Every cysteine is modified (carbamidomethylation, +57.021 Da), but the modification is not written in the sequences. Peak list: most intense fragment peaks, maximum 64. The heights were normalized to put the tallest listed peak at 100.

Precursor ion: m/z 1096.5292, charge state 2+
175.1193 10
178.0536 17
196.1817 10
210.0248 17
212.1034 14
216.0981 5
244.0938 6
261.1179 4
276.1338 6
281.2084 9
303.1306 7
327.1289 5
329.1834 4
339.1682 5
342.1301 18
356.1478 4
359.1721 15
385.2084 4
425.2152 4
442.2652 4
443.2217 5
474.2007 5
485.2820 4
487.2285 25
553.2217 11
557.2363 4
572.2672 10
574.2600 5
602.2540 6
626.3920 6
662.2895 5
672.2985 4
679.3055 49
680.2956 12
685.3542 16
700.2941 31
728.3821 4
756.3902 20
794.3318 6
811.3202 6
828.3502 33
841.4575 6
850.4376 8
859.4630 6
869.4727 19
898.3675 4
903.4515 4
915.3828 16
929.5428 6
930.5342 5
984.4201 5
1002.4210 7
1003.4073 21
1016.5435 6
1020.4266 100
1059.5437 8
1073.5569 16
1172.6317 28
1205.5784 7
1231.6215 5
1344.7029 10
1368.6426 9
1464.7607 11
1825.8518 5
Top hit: NEKAEIAIFGVPEDPNFQSS (0.50) or NEKAEIALFGVPEDPNFQSS (0.50)
Observed mass: 2191.044 Da
What each peak is, taking the likeliest candidate:
212.1034  internal PN
216.0981  a2
244.0938  b2
276.1338  internal FQ
303.1306  y3-H2O
327.1289  internal DPN
329.1834  internal EKA
342.1301  internal PED
359.1721  internal PNF
385.2084  internal AEIA
425.2152  b4-H2O
442.2652  internal KAEI
443.2217  b4
474.2007  internal DPNF
487.2285  internal PNFQ
553.2217  internal PEDPN
572.2672  b5
574.2600  internal PNFQS
679.3055  y6
685.3542  b6
700.2941  internal PEDPNF
756.3902  b7
794.3318  y7
869.4727  b8
1002.4210  y9-H2O
1003.4073  y9-NH3
1016.5435  b9
1020.4266  y9
1073.5569  b10
1172.6317  b11

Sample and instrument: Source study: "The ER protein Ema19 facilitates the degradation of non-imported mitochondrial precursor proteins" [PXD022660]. Organisms in this study: Chlamydomonas reinhardtii and Saccharomyces cerevisiae. The digestion used trypsin. Spectrometer: Q Exactive HF. Multiply charged fragments may be listed at their singly charged m/z, since the data were charge-deconvoluted.